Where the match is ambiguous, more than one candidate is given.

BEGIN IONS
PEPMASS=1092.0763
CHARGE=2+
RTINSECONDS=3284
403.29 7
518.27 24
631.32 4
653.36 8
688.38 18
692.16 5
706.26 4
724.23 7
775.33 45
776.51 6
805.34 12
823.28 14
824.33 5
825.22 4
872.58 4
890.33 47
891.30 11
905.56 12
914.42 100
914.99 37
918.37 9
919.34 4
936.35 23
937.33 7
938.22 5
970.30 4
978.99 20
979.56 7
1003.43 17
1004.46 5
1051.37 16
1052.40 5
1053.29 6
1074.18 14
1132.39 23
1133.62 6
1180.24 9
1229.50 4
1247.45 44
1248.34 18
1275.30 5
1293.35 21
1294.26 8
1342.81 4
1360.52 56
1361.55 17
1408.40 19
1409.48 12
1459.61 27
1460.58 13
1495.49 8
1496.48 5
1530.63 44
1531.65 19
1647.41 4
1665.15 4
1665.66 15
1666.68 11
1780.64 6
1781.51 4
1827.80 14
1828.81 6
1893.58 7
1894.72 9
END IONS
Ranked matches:
1. ILEPSIAVLDEIDSGLDIDR [almost certain]
Modified residues: none
Elemental formula: C95H159N23O35
Monoisotopic mass: 2182.1369 Da
Species: Halobacterium salinarum
Observed mass: 2182.138 Da
Cleavage: one end was not made by the enzyme
Residues whose order the peaks leave open: P4-I6, I18-R20
Assignments: {"914.42": "y17++", "1360.52": "y12", "890.33": "y8", "775.33": "y7", "1247.45": "y11", "1530.63": "y14", "1459.61": "y13", "518.27": "y4", "1132.39": "y10", "936.35": "b9", "978.99": "y18++", "1531.65": "y14 13C", "1408.40": "b13", "1248.34": "y11 13C", "688.38": "y6", "1361.55": "y12 13C", "1003.43": "y9", "1051.37": "b10", "1665.66": "b16", "1827.80": "y17", "823.28": "b8", "1460.58": "y13 13C", "905.56": "y17-H2O++", "1409.48": "b13 13C", "805.34": "b8-H2O", "1666.68": "b16 13C", "891.30": "y8 13C", "918.37": "b9-H2O", "1495.49": "b14", "653.36": "b6", "937.33": "b9 13C", "724.23": "b7", "403.29": "y3", "776.51": "y7 13C", "1780.64": "b17", "1828.81": "y17 13C", "1004.46": "y9 13C", "824.33": "b8 13C", "1496.48": "b14 13C", "1052.40": "b10 13C", "1781.51": "b17 13C", "706.26": "b7-H2O", "1229.50": "y11-H2O", "631.32": "y5", "919.34": "b9-H2O 13C"}

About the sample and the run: Species listed for the study: Halobacterium salinarum and Homo sapiens. The sample: strain: NRC-1; material: gas vesicle-depleted cell lysate; medium: complex Halobacterium medium with trace metals (CM+). Proteins were digested with trypsin. The mass spectrometer used was LTQ Orbitrap, with CID as the fragmentation method. Fragment masses are of low resolution, good to about 0.5 m/z.